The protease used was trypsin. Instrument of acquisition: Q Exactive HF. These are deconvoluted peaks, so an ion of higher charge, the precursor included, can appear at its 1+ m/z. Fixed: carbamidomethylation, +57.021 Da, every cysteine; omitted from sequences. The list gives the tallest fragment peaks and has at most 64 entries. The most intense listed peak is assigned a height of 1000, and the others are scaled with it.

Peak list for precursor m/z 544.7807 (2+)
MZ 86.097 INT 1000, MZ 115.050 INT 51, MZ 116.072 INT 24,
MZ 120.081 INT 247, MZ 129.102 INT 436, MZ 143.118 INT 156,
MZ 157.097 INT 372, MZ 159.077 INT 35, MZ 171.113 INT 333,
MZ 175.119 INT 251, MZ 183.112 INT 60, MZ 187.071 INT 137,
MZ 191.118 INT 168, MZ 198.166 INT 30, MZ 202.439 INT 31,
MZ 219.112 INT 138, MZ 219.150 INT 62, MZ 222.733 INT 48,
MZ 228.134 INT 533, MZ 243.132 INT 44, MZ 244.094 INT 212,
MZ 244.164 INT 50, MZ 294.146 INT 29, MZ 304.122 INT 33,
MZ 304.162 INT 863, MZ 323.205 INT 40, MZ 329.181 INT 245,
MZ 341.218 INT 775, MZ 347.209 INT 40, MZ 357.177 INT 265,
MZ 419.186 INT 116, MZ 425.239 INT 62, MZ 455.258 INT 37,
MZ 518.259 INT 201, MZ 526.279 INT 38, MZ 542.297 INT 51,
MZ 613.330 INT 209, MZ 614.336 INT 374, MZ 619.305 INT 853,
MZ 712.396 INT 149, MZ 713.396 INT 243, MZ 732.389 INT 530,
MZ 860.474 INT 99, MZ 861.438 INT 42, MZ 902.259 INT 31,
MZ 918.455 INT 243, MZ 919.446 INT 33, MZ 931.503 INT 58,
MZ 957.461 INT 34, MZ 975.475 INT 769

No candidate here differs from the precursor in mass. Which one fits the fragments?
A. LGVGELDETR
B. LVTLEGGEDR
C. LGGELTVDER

C, namely LGGELTVDER. Compare the matched b and y ions: 4 for A, 3 for B and 12 for C.

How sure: 0.99
Fragment assignments:
86.097: immonium L/I
115.050: internal GG
143.118: a2
159.077: internal GE-28
171.113: b2
175.119: y1
187.071: internal GE
228.134: b3
243.132: internal EL
244.094: internal GGE
304.162: y2
329.181: a4
357.177: b4
419.186: y3
518.259: y4
619.305: y5
732.389: y6
861.438: y7
918.455: y8
957.461: y9-18
975.475: y9